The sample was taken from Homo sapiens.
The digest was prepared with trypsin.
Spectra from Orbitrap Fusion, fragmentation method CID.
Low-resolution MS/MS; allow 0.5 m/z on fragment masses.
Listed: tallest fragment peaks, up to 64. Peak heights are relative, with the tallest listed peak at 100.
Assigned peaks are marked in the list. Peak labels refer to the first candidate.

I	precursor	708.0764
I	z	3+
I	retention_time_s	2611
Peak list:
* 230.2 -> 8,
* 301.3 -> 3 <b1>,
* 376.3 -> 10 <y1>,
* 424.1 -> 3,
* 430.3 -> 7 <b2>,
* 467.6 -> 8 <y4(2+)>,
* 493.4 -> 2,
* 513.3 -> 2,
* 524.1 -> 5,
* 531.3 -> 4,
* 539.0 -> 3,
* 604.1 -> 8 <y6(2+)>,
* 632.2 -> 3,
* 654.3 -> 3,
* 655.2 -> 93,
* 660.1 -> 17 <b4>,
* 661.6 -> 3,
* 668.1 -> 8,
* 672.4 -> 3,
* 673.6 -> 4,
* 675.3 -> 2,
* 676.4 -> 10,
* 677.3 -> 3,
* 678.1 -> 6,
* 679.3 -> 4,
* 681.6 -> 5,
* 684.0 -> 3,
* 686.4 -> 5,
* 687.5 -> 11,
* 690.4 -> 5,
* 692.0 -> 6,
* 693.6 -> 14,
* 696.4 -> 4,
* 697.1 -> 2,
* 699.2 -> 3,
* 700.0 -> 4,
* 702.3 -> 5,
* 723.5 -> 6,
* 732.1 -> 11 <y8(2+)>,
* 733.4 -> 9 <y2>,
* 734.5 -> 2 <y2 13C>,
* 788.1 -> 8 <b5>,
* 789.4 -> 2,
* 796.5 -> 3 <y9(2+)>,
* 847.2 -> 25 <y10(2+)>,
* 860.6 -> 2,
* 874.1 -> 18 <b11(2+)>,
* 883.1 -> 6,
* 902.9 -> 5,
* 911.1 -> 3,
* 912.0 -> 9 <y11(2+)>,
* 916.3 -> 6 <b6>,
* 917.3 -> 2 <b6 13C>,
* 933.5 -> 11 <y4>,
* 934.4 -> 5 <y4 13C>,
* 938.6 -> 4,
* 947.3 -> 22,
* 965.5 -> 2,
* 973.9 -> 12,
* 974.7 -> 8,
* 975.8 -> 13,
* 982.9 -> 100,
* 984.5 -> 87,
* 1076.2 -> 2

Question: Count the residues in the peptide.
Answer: A total of 12 residues.

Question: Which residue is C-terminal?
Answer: It is lysine (K).

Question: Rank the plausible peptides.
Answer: [+229.1629]-AETEQQC[+57.0215]LSLK[+229.1629]K[+229.1629] 99%

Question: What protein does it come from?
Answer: GRIP and coiled-coil domain-containing protein 2 (GCC2, Q8IWJ2), residues 86 to 97.

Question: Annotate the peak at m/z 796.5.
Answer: m/z: 796.5 | Ion: y9(2+) | Description: the last 9 residues (EQQCLSLKK), charge 2+

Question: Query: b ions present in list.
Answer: b1, b2, b4, b5, b6 and b11.